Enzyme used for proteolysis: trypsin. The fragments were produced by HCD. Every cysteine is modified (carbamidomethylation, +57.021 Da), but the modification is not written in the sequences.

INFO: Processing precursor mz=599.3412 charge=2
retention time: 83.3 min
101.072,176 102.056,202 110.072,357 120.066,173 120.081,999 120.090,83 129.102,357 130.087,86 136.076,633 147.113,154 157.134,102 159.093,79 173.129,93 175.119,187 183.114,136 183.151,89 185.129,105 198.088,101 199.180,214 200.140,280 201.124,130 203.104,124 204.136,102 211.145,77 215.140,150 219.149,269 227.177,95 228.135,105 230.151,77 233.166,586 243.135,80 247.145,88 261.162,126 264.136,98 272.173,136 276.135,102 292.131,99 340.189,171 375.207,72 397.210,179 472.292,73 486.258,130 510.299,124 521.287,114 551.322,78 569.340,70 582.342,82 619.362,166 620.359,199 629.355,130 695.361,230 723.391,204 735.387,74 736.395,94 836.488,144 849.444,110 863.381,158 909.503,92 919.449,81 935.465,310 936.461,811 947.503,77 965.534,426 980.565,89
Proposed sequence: KTPLEPGLELT, probability 90%
Modifications: none; Molecular formula: C54H92N12O18; Precursor error: +2.2 ppm; Matched intensity: 13%; Bond coverage: 5 of 10; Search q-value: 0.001; Observed mass: 1196.668 Da; Cleavage: one end was not made by the enzyme; Order not shown by the fragments: K1-T2, P3-E5, P6-L8
Fragment matches:
y1 120.066
y6 629.355
b2 230.151
b5 569.340
b8 836.488
b9 965.534
y1-H2O 102.056
y2-H2O 215.140
b5-H2O 551.322